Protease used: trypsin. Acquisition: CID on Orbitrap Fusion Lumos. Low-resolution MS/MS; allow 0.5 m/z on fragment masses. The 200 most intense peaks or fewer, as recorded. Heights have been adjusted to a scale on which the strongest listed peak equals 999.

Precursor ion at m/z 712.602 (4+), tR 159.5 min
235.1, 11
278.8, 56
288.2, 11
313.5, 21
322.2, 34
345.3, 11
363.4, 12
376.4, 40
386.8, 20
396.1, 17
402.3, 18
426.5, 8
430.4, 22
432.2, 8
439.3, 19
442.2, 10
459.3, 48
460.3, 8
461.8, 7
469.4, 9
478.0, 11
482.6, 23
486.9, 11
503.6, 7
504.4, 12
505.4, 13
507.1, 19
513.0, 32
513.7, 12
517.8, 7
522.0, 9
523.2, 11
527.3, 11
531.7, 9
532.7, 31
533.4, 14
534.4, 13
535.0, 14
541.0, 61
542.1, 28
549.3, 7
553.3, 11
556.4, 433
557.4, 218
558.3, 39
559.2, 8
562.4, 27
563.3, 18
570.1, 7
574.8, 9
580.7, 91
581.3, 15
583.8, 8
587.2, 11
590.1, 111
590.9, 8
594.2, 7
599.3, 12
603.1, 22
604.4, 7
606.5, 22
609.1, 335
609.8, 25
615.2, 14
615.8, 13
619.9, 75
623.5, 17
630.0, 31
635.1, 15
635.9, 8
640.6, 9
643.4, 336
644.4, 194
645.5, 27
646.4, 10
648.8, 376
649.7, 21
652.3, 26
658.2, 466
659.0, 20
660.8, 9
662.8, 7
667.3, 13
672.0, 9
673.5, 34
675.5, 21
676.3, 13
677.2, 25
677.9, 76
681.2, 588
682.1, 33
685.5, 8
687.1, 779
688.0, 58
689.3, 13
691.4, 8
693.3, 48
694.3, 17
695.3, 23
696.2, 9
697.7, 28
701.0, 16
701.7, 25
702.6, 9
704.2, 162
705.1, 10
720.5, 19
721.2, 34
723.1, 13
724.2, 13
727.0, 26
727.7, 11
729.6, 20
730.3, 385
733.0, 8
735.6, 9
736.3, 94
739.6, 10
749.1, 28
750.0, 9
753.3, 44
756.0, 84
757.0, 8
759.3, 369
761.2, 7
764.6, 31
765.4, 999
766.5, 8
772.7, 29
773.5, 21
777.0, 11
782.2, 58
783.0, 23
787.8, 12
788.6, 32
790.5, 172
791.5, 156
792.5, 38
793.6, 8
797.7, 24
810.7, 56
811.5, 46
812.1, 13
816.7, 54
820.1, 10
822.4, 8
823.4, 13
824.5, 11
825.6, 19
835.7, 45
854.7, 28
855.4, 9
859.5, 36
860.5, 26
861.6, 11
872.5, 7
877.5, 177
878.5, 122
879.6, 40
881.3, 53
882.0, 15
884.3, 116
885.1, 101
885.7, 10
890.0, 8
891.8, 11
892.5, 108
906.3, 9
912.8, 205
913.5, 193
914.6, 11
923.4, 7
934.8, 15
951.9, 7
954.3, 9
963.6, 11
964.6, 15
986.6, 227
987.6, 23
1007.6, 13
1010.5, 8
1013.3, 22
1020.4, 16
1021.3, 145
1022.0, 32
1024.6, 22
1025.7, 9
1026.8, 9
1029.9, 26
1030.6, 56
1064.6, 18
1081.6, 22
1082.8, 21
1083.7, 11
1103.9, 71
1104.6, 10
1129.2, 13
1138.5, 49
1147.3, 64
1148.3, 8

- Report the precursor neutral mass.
  First m/z − 1.00728, then × 4: 2846.379 Da.

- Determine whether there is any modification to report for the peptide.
  Yes, it carries a TMT 6/10/11-plex tag on the N-terminus.

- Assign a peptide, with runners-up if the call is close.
  (+229.16)-FHSPQHPPEEFGFGFSFSPGGGIR
Match confidence: firm
Other candidates: none found

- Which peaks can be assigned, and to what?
  y5 = 459.3 | y5 isotope = 460.3 | y6 = 556.4 | b13 3+ = 590.1 | b14 3+ = 609.1 | y7 = 643.4 | b16 3+ = 687.1 | y8 = 790.5 | y9-H2O = 859.5 | y9 = 877.5 | y9 isotope = 878.5 | b13 2+ = 884.3 | b14 2+ = 912.8 | y10 = 1024.6 | y10 isotope = 1025.7 | y11 = 1081.6

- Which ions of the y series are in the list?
  y5, y6, y7, y8, y9, y10 and y11.

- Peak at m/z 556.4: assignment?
  Ion: y6. m/z: 556.4. Corresponds to the last 6 residues (PGGGIR), charge 1+.

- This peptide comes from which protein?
  HCLS1-associated protein X-1 (HAX1, O00165), residues 51 to 74.